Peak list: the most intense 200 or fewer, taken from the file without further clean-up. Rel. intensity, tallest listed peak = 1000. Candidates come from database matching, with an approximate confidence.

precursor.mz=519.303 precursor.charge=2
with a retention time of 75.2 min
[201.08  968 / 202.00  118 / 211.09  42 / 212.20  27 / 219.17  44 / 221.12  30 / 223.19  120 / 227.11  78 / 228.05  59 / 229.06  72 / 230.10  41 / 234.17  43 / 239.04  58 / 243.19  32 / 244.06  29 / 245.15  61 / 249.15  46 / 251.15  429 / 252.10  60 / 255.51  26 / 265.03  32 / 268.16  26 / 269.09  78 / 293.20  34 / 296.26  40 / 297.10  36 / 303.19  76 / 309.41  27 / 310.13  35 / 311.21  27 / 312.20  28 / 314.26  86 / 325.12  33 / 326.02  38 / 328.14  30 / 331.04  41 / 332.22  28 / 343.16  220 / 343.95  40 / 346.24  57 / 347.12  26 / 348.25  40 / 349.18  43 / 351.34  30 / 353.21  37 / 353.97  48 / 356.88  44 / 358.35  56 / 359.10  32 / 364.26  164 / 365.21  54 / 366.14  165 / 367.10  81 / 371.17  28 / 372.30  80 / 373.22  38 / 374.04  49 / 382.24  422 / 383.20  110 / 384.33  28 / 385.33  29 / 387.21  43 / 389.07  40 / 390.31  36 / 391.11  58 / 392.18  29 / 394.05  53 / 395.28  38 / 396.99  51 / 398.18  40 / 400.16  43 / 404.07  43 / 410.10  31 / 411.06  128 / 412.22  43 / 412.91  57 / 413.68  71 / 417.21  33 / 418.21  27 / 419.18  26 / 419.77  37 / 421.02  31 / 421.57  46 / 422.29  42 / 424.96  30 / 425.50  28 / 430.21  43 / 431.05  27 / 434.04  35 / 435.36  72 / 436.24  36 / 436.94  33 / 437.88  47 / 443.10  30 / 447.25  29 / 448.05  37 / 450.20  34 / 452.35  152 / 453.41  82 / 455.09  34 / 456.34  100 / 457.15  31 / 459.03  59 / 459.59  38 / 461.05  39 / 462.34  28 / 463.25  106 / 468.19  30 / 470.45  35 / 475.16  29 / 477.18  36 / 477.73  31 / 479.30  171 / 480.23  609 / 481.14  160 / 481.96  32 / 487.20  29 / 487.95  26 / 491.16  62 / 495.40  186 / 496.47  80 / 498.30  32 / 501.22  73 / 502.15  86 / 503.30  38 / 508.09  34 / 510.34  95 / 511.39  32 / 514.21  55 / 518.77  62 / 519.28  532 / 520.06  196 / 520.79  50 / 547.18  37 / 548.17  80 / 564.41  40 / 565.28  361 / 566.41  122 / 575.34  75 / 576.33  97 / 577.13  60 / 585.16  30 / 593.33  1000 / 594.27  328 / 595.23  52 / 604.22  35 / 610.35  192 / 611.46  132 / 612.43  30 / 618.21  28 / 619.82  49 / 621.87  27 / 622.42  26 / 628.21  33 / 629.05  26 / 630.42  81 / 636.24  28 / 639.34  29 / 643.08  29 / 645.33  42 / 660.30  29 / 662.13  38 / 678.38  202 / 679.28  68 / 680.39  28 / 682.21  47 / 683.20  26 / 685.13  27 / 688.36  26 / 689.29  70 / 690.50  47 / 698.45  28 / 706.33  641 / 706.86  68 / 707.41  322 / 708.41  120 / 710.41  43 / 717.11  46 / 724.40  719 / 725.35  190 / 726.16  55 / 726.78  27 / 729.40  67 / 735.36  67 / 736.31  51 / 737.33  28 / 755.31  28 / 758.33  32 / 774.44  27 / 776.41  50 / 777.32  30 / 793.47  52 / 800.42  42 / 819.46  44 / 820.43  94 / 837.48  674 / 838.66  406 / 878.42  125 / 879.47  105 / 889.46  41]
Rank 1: SLLNDLHIL
Chance of being right: 99%
PTMs: none
Molecular formula: C47H80N12O14
Theoretical neutral mass: 1036.5917 Da
Intensity explained: 25%
Bonds covered: 6 of 8
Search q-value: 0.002
Order taken from the database: S1-L2
Peak annotations:
b2 201.08
y2 245.15
b3 314.26
y3-H2O 364.26
y3-H2O isotope 365.21
y3 382.24
y3 isotope 383.20
y4 495.40
y4 isotope 496.47
prec-H2O 2+ 510.34
y5 610.35
y6 724.40
y6 isotope 725.35
y7-NH3 820.43
y7 837.48
y7 isotope 838.66

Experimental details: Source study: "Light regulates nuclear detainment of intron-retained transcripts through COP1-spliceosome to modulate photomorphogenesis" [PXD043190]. Sample: Arabidopsis thaliana. The sample: genotype: DCS5 overexpression (YFP tag); treatment: immunoprecipitation bait DCS5 (YFP tag). Peptides were produced with trypsin as the protease. Fragmentation was carried out by HCD, with Orbitrap Fusion as the instrument. Fragments were measured at unit resolution, so match them within 0.5 m/z.